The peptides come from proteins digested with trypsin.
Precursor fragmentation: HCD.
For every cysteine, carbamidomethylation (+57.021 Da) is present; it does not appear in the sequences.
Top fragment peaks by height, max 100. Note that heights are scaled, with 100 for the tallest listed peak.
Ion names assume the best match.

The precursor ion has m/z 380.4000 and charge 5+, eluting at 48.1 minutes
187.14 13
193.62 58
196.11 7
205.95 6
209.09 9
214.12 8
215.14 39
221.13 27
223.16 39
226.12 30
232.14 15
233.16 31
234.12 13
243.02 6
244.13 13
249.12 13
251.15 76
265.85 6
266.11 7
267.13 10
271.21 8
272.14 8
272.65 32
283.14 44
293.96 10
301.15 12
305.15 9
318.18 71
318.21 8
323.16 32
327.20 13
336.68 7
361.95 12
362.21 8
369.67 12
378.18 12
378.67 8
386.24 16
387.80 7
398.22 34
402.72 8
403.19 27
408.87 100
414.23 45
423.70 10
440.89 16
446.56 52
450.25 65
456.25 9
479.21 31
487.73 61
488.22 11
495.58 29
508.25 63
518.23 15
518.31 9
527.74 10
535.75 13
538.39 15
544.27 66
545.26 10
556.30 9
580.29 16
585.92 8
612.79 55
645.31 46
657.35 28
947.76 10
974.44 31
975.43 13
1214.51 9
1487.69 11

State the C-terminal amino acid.
Residue: arginine (R).

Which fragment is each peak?
internal-LH-28 at 223.16; b(2)-18 at 226.12; y(2) at 232.14; b(2) at 244.13; internal-LH at 251.15; b(3)-18 at 283.14; b(3) at 301.15; internal-GIF at 318.18; y(5)^2 at 323.16; y(6)-18^2 at 378.18; y(6)-17^2 at 378.67; a(4) at 386.24; internal-FLH at 398.22; y(10)^3 at 408.87; b(4) at 414.23; y(11)^3 at 446.56; y(8)-17^2 at 479.21; y(8)^2 at 487.73; y(12)^3 at 495.58; y(4) at 508.25; y(9)-17^2 at 535.75; y(9)^2 at 544.27; y(10)^2 at 612.79; y(5) at 645.31; y(8) at 974.44

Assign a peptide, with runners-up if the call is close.
DKGIFLHLSNQHEFGR
Probability: 99%